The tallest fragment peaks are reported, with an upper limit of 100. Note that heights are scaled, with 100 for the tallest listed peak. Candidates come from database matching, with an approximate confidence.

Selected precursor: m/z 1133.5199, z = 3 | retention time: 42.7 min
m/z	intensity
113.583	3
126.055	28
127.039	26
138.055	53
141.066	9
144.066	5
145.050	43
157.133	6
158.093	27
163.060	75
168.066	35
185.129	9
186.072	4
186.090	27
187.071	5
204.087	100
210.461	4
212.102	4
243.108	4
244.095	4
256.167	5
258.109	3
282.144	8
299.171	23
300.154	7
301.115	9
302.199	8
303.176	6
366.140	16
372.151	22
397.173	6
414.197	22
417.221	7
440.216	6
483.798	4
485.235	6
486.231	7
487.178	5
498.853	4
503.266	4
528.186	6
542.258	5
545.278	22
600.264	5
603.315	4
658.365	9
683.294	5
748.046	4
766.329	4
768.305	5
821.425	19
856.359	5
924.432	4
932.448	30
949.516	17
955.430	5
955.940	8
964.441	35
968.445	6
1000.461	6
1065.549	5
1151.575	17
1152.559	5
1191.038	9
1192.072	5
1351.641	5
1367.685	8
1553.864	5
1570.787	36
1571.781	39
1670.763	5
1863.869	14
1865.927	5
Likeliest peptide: NALDAGQDAVEAGSTAPGTM[Oxidation]SSAESDKYIQNQR, highly likely
Modified residues: oxidation on M20
Calculated monoisotopic mass: 3397.5328 Da
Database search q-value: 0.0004
From protein: UTP-monosaccharide-1-phosphate uridylyltransferase (PHATRDRAFT_23639, B7GCG1)
Taxon: Phaeodactylum tricornutum
Order not fixed by the main ion series: N1-A2, Q7-V10, E11-A16, P17-S22, A23-E24, S25-D26, Q32-R33
Fragment annotation:
158.093  a2
186.090  b2
258.109  internal-EAG
282.144  b3-NH3
299.171  b3
300.154  internal-ALD
301.115  internal-GQD
303.176  y2
372.151  internal-DAGQ
397.173  b4-NH3
414.197  b4
417.221  y3
485.235  b5
542.258  b6
545.278  y4
658.365  y5
768.305  b8-NH3
821.425  y6
932.448  y17-CH4SO++
949.516  y7
955.430  b10
955.940  y17-NH3++
964.441  y17++
1151.575  y9
1351.641  y11
1863.869  y17-CH4SO

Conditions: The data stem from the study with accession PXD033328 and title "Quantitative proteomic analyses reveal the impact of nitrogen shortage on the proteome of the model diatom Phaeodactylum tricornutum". Species of origin: Phaeodactylum tricornutum. 20 µg protein stacked in NuPAGE gel, in-gel trypsin digestion, tip-based strong cation exchange into 4 fractions, C18 desalting; nanoLC (Reprosil C18, 140 min gradient) on Q Exactive HF, data-dependent MS/MS. Conditions of this sample: strain: Pt1 CCMP2561; material: cells; time: 7 days. Digestion was done with trypsin. For these measurements the instrument was Q Exactive HF and fragmentation was done by HCD.